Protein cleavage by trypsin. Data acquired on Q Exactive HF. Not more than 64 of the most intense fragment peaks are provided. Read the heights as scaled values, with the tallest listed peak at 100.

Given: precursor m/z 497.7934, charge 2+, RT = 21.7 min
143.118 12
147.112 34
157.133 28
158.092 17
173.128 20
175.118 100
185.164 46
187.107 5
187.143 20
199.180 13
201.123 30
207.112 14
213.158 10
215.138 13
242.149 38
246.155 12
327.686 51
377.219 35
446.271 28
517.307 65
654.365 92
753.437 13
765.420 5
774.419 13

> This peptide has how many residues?
It contains 10 residues.

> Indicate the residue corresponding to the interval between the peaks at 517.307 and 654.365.
The difference is 137.058, which corresponds to histidine (H), residue mass 137.059.

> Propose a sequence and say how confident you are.
AGIVHATIGR
Confidence: 0.98
Close rivals: n/a

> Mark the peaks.
- 158.092: y1-NH3
- 175.118: y1
- 185.164: int IV-CO
- 187.143: int TI-CO
- 213.158: int IV
- 215.138: int TI
- 242.149: b3
- 327.686: y6++
- 377.219: y7++
- 446.271: y4
- 517.307: y5
- 654.365: y6
- 753.437: y7

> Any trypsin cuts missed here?
No missed cleavages.

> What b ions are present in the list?
b3.

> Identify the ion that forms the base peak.
What appears at m/z 175.118 is y1, namely the last residue (R), charge 1+.

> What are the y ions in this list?
y1, y4, y5, y6 and y7.